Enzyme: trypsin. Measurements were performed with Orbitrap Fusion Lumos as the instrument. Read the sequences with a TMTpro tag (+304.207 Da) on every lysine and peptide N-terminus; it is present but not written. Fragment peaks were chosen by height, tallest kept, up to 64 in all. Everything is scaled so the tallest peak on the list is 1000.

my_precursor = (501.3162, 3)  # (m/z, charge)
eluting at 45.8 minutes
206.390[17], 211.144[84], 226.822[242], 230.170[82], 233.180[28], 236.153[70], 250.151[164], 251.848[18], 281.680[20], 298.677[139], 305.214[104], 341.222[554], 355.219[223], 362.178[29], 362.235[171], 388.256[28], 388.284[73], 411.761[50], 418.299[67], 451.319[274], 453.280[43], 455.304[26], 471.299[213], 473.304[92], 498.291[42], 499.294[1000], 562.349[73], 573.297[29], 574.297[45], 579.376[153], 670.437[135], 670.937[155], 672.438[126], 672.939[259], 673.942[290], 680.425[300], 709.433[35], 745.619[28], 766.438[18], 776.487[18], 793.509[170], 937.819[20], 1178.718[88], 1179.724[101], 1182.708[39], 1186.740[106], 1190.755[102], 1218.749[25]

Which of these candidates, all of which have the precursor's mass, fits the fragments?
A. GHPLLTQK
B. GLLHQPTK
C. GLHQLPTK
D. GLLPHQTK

Best fit: A
The b and y ion matches total 11 for A, 2 for B, 2 for C and 4 for D.

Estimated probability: 99%
Annotated peaks:
  451.319 y1
  579.376 y2
  680.425 y3
  793.509 y4
  362.235 b1
  499.294 b2
  250.151 b2(2+)
  298.677 b3(2+)
  709.433 b4
  355.219 b4(2+)
  411.761 b5(2+)
  562.349 y2-17
  281.680 y2-17(2+)
  776.487 y4-17
  388.256 y4-18(2+)
  453.280 b6-18(2+)
  471.299 a2
  211.144 int PL
  305.214 intact tag